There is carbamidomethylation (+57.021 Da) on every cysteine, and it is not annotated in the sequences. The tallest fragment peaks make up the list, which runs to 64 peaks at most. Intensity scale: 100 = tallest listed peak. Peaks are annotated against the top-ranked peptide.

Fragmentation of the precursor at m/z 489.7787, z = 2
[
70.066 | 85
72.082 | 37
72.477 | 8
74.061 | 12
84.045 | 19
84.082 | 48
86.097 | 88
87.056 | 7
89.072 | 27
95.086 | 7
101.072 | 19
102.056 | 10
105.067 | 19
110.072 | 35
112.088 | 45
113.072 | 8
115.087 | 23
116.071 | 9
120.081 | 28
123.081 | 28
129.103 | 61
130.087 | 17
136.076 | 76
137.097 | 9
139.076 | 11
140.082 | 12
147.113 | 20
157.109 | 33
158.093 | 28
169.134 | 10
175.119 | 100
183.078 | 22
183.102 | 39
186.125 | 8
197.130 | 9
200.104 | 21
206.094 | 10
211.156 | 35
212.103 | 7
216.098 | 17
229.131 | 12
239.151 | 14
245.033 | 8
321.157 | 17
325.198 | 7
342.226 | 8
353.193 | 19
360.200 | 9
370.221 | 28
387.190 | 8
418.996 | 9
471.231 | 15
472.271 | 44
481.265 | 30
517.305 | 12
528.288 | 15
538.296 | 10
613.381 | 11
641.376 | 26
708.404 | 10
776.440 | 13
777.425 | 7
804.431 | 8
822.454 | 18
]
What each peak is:
* 175.119 = y1+
* 538.296 = y4+
* 708.404 = y6+
* 822.454 = y7+
* 528.288 = b5+
* 641.376 = b6+
* 804.431 = b7+
* 157.109 = y1-H2O+
* 158.093 = y1-NH3+
* 321.157 = y2-NH3+
* 613.381 = a6+
* 776.440 = a7+
* 481.265 = parent-NH3++
* 72.082 = immonium V
* 86.097 = immonium L/I
* 87.056 = immonium N
* 112.088 = immonium R-NH3
* 136.076 = immonium Y
Sequences that fit:
1) RNAVSLYR	confident, 98%
Molecular formula: C42H71N15O12; Monoisotopic mass: 977.5407 Da; Precursor mass error: +2.2 ppm; Matched intensity: 39%; Backbone bonds with an ion: 6 of 7; Protein match: DNA gyrase subunit A (gyrA, A0A0K2G694); Position in protein: 517-524; Residues whose order the peaks leave open: A3-V4

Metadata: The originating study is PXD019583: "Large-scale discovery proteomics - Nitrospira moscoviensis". This one is from Nitrospira moscoviensis. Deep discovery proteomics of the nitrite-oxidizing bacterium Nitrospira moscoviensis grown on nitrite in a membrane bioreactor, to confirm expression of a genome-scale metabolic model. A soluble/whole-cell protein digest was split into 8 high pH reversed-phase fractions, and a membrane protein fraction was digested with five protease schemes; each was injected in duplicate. Recorded for this sample: strain: M-1; genome: NZ_CP011801.1; material: cells; medium: NOB mineral salts medium with nitrite; setting: membrane bioreactor, steady state; extract: membrane protein fraction (DDM solubilised). The proteins had been digested by trypsin. Measured on Q Exactive.